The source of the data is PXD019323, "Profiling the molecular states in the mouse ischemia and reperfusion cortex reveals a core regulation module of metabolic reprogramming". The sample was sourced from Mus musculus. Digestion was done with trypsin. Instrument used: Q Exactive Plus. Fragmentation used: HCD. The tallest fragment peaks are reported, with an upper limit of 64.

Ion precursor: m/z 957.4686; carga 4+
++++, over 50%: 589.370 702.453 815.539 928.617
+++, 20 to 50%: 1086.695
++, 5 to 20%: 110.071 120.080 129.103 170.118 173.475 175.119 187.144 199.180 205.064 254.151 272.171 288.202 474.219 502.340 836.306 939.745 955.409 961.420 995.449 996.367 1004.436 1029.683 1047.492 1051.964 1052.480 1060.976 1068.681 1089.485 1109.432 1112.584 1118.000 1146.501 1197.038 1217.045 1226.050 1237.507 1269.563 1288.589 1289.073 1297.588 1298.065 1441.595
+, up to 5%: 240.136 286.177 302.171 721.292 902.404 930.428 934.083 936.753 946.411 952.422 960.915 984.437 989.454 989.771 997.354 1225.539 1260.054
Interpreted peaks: 110.071: Imm-H | 120.080: Imm-F | 175.119: y1 | 205.064: int GM(+15.99) | 240.136: b2-18 | 286.177: y4-18^2 | 288.202: y2 | 302.171: int SK(+86.04) | 474.219: b4 | 502.340: y3 | 589.370: y4 | 702.453: y5 | 721.292: b6 | 815.539: y6 | 836.306: b7 | 928.617: y7 | 960.915: b16^2 | 961.420: b16^2+i | 1004.436: b17^2 | 1029.683: y8 | 1051.964: b18-18^2 | 1052.480: b18-17^2 | 1060.976: b18^2 | 1068.681: y9-18 | 1086.695: y9 | 1089.485: b19^2 | 1109.432: b9 | 1118.000: b20^2 | 1146.501: b21^2 | 1197.038: b22^2 | 1217.045: b23-17^2 | 1225.539: b23^2 | 1226.050: b23^2+i | 1237.507: b10 | 1260.054: b24-18^2 | 1289.073: b25-17^2 | 1297.588: b25^2 | 1441.595: b12
Peptide: KESESC(+57.02)DC(+57.02)LQGFQLTHSLGGGTGSGM(+15.99)GTLLISK(+86.04)IR (prob. 90%)
Modifications: carbamidomethylation on C6, carbamidomethylation on C8, oxidation on M26 and hydroxyisobutyrylation on K33
Elemental formula: C159H264N46O57S3
Monoisotopic mass: 3825.8336 Da
Precursor mass error: +3.1 ppm
Backbone bonds with an ion: 24 of 34